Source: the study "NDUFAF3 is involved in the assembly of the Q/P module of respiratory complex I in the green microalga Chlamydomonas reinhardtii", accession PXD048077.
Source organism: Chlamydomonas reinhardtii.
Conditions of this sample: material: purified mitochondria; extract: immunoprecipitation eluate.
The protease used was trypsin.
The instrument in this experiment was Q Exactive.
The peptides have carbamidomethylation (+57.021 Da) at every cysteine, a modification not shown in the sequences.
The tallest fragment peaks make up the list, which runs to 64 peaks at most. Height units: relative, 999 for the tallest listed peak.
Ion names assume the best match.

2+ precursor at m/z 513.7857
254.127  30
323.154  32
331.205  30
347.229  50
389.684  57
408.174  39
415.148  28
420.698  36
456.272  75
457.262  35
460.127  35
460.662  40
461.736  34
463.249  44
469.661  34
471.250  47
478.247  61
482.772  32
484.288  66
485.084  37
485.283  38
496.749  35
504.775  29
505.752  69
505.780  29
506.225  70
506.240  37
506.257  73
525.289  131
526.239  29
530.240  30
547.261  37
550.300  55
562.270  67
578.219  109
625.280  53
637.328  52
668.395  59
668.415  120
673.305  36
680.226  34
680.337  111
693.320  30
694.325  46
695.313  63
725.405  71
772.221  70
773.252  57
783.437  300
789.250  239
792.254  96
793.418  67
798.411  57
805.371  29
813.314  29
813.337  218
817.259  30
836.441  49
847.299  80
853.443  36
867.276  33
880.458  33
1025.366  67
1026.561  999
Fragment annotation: [(347.229, "y3 +LSK"), (484.288, "y4 +H"), (668.415, "y6 +LA"), (783.437, "y7 +D"), (456.272, "y8^2 +K"), (680.337, "b6"), (793.418, "b7 +L"), (880.458, "b8 +S"), (504.775, "precursor-18^2"), (1026.561, "precursor")]
Proposed sequence: DKDLAHLSK
Match probability: 0.99
Calculated mass: 1025.5506 Da
Matched intensity: 38%
From protein: Aminomethyltransferase (CHLRE_03g193750v5, A0A2K3DYI9)
Protein positions: 159-167